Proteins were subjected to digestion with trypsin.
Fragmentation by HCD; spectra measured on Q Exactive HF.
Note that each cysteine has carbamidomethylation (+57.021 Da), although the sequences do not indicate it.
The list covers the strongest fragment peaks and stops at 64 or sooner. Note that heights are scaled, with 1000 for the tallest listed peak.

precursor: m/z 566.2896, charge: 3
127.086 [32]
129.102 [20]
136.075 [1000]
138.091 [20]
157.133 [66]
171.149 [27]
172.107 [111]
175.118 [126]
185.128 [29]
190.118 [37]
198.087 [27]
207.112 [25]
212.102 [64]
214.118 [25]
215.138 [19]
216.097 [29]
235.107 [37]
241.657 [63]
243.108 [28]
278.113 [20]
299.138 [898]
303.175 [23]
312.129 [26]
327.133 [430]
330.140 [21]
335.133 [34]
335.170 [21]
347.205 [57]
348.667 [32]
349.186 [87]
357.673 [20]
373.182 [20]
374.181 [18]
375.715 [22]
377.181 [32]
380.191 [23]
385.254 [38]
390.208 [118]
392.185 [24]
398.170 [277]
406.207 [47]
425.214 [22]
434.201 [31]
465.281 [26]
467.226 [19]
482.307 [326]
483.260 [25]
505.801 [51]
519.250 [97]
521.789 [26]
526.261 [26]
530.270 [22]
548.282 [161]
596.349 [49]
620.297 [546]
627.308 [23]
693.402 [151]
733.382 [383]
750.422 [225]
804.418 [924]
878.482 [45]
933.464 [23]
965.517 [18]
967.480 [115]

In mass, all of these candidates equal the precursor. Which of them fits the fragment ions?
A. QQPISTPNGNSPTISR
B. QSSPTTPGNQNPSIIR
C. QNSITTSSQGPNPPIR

Which one? C, QNSITTSSQGPNPPIR. Ion types: b and y; matched: 1 for A, 2 for B and 14 for C.

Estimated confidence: 0.99
Peak assignments: 175.118 [y1], 241.657 [y4(2+)], 243.108 [b2], 312.129 [b3-H2O], 330.140 [b3], 347.205 [y6(2+)], 375.715 [y7(2+)], 385.254 [y3], 425.214 [b4-H2O], 465.281 [y4-NH3], 482.307 [y4], 483.260 [y9(2+)], 526.261 [b5-H2O], 596.349 [y5], 627.308 [b6-H2O], 693.402 [y6], 750.422 [y7], 878.482 [y8], 965.517 [y9]